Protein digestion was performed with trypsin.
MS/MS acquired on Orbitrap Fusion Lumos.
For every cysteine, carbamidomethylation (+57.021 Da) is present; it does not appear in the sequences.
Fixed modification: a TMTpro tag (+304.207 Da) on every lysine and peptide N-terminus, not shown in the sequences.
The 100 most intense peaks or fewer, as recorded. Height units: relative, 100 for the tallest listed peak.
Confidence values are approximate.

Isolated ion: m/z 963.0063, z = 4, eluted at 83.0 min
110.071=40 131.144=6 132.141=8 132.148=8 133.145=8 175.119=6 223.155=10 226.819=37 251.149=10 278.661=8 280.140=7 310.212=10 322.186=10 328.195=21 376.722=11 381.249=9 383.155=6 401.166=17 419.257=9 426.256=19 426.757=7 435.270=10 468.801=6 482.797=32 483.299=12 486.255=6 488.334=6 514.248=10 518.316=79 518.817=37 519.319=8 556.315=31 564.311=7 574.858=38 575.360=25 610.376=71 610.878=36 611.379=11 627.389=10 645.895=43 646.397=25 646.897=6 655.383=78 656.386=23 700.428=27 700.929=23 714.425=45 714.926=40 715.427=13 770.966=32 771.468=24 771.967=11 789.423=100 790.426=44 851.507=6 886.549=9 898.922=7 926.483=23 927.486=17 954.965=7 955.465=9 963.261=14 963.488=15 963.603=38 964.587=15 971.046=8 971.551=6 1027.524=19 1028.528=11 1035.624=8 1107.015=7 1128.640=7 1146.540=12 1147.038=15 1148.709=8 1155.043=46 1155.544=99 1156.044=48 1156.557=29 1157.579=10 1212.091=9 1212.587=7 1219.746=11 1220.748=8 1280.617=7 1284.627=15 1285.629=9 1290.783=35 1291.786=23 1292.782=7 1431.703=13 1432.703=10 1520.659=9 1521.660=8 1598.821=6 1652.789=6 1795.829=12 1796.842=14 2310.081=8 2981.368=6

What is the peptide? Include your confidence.
NHVPVLAIAAHIPSSEIGSGYFQETHPQELFR - almost certain, 99%

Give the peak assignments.
110.071 = imm H | 131.144 = tag reporter | 132.141 = tag reporter | 132.148 = tag reporter | 133.145 = tag reporter | 175.119 = y1+ | 223.155 = int HI-CO | 251.149 = int HI | 278.661 = b2++ | 280.140 = int AAH | 310.212 = int PVL | 322.186 = y2+ | 328.195 = b3++ | 376.722 = b4++ | 381.249 = int PVLA | 401.166 = int PSSE | 419.257 = b1+ | 426.256 = b5++ | 426.757 = b5++ 13C | 435.270 = y3+ | 482.797 = b6++ | 483.299 = b6++ 13C | 514.248 = int PSSEI | 518.316 = b7++ | 518.817 = b7++ 13C | 519.319 = b7++ 13C2 | 556.315 = b2+ | 564.311 = y4+ | 574.858 = b8++ | 575.360 = b8++ 13C | 610.376 = b9++ | 610.878 = b9++ 13C | 611.379 = b9++ 13C2 | 627.389 = a3+ | 645.895 = b10++ | 646.397 = b10++ 13C | 646.897 = b10++ 13C2 | 655.383 = b3+ | 656.386 = b3+ 13C | 714.425 = b11++ | 714.926 = b11++ 13C | 715.427 = b11++ 13C2 | 770.966 = b12++ | 771.468 = b12++ 13C | 771.967 = b12++ 13C2 | 789.423 = y6+ | 790.426 = y6+ 13C | 851.507 = b5+ | 926.483 = y7+ | 927.486 = y7+ 13C | 954.965 = y16++ | 955.465 = y16++ 13C | 971.046 = b16++ | 971.551 = b16++ 13C | 1027.524 = y8+ | 1028.528 = y8+ 13C | 1035.624 = b7+ | 1146.540 = y20-NH3++ | 1147.038 = y20-NH3++ 13C | 1148.709 = b8+ | 1155.043 = y20++ | 1155.544 = y20++ 13C | 1156.044 = y20++ 13C2 | 1219.746 = b9+ | 1220.748 = b9+ 13C | 1284.627 = y10+ | 1285.629 = y10+ 13C | 1290.783 = b10+ | 1291.786 = b10+ 13C | 1292.782 = b10+ 13C2 | 1431.703 = y11+ | 1432.703 = y11+ 13C | 1795.829 = y15+ | 1796.842 = y15+ 13C

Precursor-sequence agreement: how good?
Compared with the calculated m/z (963.0065), the error amounts to -0.2 ppm.

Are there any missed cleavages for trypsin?
Missed sites: 0.

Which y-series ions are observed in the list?
y1, y2, y3, y4, y6, y7, y8, y10, y11, y15, y16 and y20.